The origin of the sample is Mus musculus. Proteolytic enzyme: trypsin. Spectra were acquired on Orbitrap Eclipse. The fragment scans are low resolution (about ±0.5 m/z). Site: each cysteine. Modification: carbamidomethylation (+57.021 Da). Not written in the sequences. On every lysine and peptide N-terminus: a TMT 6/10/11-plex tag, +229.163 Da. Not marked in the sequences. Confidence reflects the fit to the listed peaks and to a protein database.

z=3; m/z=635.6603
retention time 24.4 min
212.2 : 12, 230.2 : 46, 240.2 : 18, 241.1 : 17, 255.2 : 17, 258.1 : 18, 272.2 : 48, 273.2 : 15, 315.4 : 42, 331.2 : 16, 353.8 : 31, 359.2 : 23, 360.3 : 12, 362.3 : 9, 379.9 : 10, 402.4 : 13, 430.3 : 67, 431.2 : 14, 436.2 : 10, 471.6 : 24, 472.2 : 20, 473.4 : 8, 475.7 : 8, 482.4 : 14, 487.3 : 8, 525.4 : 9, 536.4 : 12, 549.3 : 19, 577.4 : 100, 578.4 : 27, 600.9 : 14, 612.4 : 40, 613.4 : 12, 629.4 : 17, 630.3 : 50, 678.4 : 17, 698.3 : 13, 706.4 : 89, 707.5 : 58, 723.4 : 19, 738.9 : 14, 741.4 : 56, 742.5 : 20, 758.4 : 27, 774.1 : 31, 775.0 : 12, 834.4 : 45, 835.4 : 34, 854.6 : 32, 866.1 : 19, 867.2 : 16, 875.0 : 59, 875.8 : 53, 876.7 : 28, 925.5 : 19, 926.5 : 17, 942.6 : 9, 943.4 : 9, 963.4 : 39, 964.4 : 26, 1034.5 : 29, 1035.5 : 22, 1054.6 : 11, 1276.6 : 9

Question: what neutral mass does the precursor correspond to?
The m/z less the proton mass (1.00728), all multiplied by 3, is 1903.959 Da.

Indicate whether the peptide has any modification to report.
Nope.

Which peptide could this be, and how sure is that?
{"EAFEQEAIESNRPR": "99%"}

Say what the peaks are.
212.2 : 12 unassigned, 230.2 : 46 unassigned, 240.2 : 18 unassigned, 241.1 : 17 unassigned, 255.2 : 17 y2-NH3, 258.1 : 18 unassigned, 272.2 : 48 y2, 273.2 : 15 unassigned, 315.4 : 42 unassigned, 331.2 : 16 a1, 353.8 : 31 unassigned, 359.2 : 23 b1, 360.3 : 12 unassigned, 362.3 : 9 unassigned, 379.9 : 10 y6(2+), 402.4 : 13 unassigned, 430.3 : 67 b2, 431.2 : 14 b2+i, 436.2 : 10 y7(2+), 471.6 : 24 unassigned, 472.2 : 20 y8(2+), 473.4 : 8 unassigned, 475.7 : 8 unassigned, 482.4 : 14 b6(2+), 487.3 : 8 unassigned, 525.4 : 9 unassigned, 536.4 : 12 y9(2+), 549.3 : 19 a3, 577.4 : 100 b3, 578.4 : 27 b3+i, 600.9 : 14 unassigned, 612.4 : 40 unassigned, 613.4 : 12 unassigned, 629.4 : 17 y5, 630.3 : 50 unassigned, 678.4 : 17 a4, 698.3 : 13 unassigned, 706.4 : 89 b4, 707.5 : 58 unassigned, 723.4 : 19 unassigned, 738.9 : 14 unassigned, 741.4 : 56 y6-NH3, 742.5 : 20 y6-NH3+i, 758.4 : 27 y6, 774.1 : 31 y13(2+), 775.0 : 12 unassigned, 834.4 : 45 b5, 835.4 : 34 unassigned, 854.6 : 32 unassigned, 866.1 : 19 b13(2+), 867.2 : 16 unassigned, 875.0 : 59 unassigned, 875.8 : 53 unassigned, 876.7 : 28 unassigned, 925.5 : 19 y8-NH3, 926.5 : 17 unassigned, 942.6 : 9 y8, 943.4 : 9 unassigned, 963.4 : 39 b6, 964.4 : 26 b6+i, 1034.5 : 29 b7, 1035.5 : 22 b7+i, 1054.6 : 11 y9-NH3, 1276.6 : 9 b9

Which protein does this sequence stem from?
Acidic mammalian chitinase (Chia, Q91XA9), residues 164 to 177 (not unique: other genes encoding it, 1).